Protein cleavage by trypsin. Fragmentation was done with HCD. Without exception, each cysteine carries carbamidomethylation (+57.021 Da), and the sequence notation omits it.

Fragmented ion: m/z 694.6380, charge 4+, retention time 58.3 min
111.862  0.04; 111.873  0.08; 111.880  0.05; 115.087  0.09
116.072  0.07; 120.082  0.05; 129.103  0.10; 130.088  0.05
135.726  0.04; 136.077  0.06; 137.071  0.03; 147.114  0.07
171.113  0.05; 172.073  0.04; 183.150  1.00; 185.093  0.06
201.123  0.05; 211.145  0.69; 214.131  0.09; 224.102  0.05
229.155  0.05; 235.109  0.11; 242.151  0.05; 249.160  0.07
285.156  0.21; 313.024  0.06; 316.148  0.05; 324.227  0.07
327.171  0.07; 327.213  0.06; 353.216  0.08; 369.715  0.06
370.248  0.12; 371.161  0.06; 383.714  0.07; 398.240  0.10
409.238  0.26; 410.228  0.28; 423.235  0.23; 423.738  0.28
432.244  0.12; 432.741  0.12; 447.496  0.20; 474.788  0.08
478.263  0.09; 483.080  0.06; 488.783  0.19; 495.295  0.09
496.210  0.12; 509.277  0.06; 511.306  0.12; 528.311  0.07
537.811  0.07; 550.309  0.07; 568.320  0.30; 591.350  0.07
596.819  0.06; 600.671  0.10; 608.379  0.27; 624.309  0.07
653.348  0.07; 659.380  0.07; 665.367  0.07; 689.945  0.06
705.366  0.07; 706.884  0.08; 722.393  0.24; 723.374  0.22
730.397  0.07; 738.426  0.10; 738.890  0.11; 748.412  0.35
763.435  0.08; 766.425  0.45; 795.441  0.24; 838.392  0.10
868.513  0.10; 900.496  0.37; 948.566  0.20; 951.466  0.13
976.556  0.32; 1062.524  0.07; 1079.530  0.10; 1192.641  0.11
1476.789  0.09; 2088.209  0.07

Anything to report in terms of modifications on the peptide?
Yes. Modification list: oxidation on M24.

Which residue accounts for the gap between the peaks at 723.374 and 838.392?
The observed gap, 115.018, agrees with the residue mass of aspartate (D), 115.027.

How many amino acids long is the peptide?
Number of residues: 26.

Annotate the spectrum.
147.114,y1 +K
496.210,y4 +DM[Oxidation]S
624.309,y5 +K
723.374,y6 +V
838.392,y7 +D
951.466,y8 +L
1079.530,y9 +Q
1192.641,y10 +L
596.819,y10 2+
653.348,y11 2+ +I
1476.789,y13 +GN
738.890,y13 2+
795.441,y14 2+ +I
900.496,y16 2+ +PI
600.671,y16 3+
214.131,b2 +GR
327.213,b3 +L
511.306,b5 +PS
568.320,b6 +G
665.367,b7 +P
766.425,b8 +T
383.714,b8 2+
432.244,b9 2+ +P
976.556,b10 +L
488.783,b10 2+
129.103,y1-H2O
130.088,y1-NH3
705.366,y6-H2O
1062.524,y9-NH3
763.435,y14-CH4SO 2+
550.309,b6-H2O
748.412,b8-H2O
423.235,b9-H2O 2+
528.311,b11-H2O 2+
738.426,a8
948.566,a10
171.113,int IG
172.073,int GN
183.150,int LP-CO
185.093,int PS
211.145,int LP
242.151,int LQ
285.156,int IGN
324.227,int LPI
398.240,int IIGN
495.295,int PIIGN
608.379,int PIIGNI

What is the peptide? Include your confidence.
GRLPSGPTPLPIIGNILQLDVKDM[Oxidation]SK - 0.90